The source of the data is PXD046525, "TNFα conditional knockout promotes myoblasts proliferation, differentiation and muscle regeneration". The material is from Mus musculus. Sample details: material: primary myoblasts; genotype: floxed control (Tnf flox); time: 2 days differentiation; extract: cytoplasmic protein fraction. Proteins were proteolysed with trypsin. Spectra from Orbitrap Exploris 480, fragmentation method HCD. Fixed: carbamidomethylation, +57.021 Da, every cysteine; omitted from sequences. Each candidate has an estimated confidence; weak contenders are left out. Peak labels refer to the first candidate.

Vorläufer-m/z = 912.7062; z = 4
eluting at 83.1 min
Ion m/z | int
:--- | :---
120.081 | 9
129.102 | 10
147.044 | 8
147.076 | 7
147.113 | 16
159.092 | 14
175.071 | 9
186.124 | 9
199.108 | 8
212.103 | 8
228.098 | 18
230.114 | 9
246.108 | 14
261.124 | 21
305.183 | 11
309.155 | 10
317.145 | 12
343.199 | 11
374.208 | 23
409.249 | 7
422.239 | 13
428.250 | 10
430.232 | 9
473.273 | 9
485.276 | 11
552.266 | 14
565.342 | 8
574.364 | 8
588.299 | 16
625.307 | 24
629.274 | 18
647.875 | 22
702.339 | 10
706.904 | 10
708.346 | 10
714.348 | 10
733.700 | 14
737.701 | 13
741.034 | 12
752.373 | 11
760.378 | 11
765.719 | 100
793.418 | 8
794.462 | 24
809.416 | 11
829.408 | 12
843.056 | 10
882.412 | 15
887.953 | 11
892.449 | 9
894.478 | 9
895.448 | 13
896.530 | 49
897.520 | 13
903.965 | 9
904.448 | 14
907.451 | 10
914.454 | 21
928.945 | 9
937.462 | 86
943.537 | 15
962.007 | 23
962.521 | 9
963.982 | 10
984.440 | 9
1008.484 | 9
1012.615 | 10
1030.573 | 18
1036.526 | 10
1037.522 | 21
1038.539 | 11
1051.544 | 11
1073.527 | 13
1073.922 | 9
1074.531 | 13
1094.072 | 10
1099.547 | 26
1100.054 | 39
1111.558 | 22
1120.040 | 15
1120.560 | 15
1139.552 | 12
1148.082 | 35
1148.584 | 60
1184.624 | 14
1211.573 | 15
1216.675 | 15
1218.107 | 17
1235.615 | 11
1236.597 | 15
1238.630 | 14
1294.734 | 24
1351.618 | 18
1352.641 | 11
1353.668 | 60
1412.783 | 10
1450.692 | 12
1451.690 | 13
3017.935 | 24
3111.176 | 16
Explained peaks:
- 147.113: y1 +K
- 305.183: y3 +GT
- 565.342: y5 +FL
- 1235.615: y10
- 937.462: y16^2
- 625.307: y16^3
- 1099.547: y19^2 +PNI
- 1148.082: y20^2 +P
- 765.719: y20^3
- 1073.527: y29^3
- 175.071: b2 +SS
- 246.108: b3 +A
- 317.145: b4 +A
- 430.232: b5 +L
- 894.478: b9
- 1038.539: b11 +GS
- 1238.630: b13 +LS
- 1353.668: b14 +D
- 1450.692: b15 +P
- 887.953: b18^2 +PNI
- 129.102: y1-H2O
- 928.945: y16-NH3^2
- 1139.552: y20-NH3^2
- 228.098: b3-H2O
- 147.076: a2
- 212.103: internal SAA-H2O
- 230.114: internal SAA
- 309.155: internal PPN
- 343.199: internal SAAL
- 422.239: internal PPNI
- 120.081: Imm-F
- 1100.054: y19^2 M+1
- 1148.584: y20^2 M+1
- 1451.690: b15 M+1
Leading candidate: SSAALDVHIGSLSDPPNIPGLSHFCEHMLFLGTK, fairly confident
Mods: only the fixed ones
Protein match: Insulin-degrading enzyme (Ide, Q9JHR7)
Position in protein: 86-119
Neutral mass: 3646.796 Da